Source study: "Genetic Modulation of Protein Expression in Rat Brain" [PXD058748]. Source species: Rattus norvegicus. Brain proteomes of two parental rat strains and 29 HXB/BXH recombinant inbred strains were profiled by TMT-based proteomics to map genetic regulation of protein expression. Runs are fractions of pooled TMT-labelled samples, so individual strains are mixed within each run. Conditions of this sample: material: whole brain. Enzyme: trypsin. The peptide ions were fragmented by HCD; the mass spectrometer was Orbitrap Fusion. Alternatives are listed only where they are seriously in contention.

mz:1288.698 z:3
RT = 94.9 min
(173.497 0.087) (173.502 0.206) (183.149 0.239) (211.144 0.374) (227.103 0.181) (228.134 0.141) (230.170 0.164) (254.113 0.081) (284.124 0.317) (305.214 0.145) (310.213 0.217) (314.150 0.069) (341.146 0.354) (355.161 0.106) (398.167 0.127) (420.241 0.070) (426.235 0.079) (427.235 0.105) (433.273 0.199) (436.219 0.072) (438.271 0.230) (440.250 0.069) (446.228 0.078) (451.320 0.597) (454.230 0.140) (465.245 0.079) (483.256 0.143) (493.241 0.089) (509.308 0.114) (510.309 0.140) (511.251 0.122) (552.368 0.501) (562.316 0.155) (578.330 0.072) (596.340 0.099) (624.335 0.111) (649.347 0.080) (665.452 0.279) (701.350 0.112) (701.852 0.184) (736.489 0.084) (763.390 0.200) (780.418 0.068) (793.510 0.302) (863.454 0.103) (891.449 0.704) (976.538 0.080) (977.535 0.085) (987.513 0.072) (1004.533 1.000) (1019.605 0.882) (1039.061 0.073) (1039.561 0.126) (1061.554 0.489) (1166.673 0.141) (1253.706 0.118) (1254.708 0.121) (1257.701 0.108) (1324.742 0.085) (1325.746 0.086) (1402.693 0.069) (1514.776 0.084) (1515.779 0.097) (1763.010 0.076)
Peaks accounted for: PL-CO internal 183.15, PL internal 211.14, PE internal 227.10, VQ internal 228.13, GPE internal 284.12, whole tag 305.21, VPL internal 310.21, GPEG internal 341.15, PEGA internal 355.16, b_1 433.27, PLVQ internal 438.27, y_1 451.32, PEGGI internal 454.23, PLVQA internal 509.31, y_7++ 510.31, y_2 552.37, b_2 562.32, PLVQAS internal 596.34, b_3 649.35, y_3 665.45, y_4 736.49, b_4 763.39, y_5 793.51, a_5 863.45, b_5 891.45, a_6 976.54, a_6 isotope 977.54, b_6-NH3 987.51, b_6 1004.53, y_7 1019.61, b_7 1061.55, y_8 1166.67, y_9 1253.71, y_9 isotope 1254.71, y_10 1324.74, y_10 isotope 1325.75, b_12 1514.78, b_12 isotope 1515.78
Possible sequences:
1. [+304.2071]-QESNQIGPEGGILSSTTVPLVQASFPEGALTK[+304.2071] - very high, 99%
PTMs: a TMTpro tag on the N-terminus and a TMTpro tag on K32 | Elemental formula: C158[13C]14H281N39[15N]4O56 | Bonds covered: 17 of 31 | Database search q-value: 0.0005 | Observed mass: 3863.072 Da | Residues whose order the peaks leave open: P8-I12, L13-Q22, P26-E27